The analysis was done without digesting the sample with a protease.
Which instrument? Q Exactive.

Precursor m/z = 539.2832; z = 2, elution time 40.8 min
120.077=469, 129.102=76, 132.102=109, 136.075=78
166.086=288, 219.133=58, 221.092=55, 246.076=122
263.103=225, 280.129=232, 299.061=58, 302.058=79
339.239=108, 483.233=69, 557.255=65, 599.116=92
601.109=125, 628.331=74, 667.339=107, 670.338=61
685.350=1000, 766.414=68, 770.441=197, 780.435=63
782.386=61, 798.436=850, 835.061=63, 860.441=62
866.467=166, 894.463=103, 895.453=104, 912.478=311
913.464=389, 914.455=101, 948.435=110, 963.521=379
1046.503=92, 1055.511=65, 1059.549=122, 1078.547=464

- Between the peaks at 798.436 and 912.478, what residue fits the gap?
  Delta = 114.042; match: asparagine (N) (residue mass 114.043).

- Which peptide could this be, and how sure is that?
  KPISDSGINF (near certain, 99%)

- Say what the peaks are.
  y1 +F (166.086); y2 +N (280.129); b3 +KPI (339.239); b6 +SDS (628.331); b7 +G (685.350); b8 +I (798.436); b9 +N (912.478); y2-NH3 (263.103); b7-H2O (667.339); b9-H2O (894.463); b9-NH3 (895.453); a8 (770.441); int. PISDSG (557.255)